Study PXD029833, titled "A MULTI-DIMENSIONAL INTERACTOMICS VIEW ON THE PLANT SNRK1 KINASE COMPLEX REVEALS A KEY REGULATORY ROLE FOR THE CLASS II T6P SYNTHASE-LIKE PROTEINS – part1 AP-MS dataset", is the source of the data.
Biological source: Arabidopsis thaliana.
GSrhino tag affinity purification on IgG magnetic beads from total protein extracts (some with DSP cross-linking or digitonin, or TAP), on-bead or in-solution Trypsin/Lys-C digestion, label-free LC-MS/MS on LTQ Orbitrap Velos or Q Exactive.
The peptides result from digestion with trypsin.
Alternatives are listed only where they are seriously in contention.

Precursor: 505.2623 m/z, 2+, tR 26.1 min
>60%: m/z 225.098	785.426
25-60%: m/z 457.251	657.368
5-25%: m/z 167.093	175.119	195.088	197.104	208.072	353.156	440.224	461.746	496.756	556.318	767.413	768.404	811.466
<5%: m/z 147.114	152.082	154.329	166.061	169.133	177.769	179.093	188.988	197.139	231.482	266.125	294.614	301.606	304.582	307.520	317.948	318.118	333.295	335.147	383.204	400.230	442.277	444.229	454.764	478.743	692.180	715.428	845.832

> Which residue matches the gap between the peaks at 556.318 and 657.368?
Gap: 101.050 | Match: threonine (T) | Residue mass: 101.048

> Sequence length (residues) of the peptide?
It contains 9 residues.

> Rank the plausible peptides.
SHQTVGPQR
Probability correct: 99%

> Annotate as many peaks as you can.
785.426 y7, 225.098 b2, 657.368 y6, 457.251 y4, 768.404 y7-NH3, 556.318 y5, 353.156 b3, 461.746 y8^2, 197.104 a2, 175.119 y1, 440.224 y4-NH3, 767.413 y7-H2O, 400.230 y3, 335.147 b3-H2O, 266.125 internal HQ, 383.204 y3-NH3

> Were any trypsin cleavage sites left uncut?
There are none.

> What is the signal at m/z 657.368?
At m/z 657.368: y6, corresponding to the last 6 residues (TVGPQR), charge 1+.